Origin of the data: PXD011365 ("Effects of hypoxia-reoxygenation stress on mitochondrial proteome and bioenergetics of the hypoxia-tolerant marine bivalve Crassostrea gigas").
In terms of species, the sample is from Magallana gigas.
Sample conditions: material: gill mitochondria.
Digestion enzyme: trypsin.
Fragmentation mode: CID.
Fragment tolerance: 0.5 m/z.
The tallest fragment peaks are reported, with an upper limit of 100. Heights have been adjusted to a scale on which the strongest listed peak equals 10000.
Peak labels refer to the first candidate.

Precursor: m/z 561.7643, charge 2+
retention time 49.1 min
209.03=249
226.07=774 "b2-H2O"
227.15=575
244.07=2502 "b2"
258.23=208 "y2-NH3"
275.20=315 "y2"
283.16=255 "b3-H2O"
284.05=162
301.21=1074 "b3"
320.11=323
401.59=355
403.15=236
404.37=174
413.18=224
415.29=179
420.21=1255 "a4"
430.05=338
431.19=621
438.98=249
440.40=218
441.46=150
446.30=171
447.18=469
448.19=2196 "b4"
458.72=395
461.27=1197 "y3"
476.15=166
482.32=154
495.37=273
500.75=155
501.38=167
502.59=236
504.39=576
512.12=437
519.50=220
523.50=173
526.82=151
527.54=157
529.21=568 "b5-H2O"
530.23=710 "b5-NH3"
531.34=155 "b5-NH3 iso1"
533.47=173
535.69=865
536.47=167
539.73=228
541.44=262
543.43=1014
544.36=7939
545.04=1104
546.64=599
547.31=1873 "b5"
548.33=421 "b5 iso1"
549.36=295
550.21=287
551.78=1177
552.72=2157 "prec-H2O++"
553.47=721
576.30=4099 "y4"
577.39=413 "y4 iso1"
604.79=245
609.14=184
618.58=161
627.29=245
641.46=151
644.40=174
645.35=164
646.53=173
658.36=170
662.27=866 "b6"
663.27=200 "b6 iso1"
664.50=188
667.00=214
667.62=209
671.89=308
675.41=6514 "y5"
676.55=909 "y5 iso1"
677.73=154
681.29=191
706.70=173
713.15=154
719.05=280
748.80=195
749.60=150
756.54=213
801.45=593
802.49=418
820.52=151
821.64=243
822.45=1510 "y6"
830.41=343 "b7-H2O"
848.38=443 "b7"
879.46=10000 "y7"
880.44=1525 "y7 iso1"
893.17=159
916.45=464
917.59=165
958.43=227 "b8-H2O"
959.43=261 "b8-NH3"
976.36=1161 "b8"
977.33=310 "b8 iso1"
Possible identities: {"DQGFVDWQK": 0.99}
Mods: none | Monoisotopic mass: 1121.5142 Da | Share of listed intensity explained: 60% | Cleavages seen: 7 of 8 | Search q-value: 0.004 | Order taken from the database: D1-Q2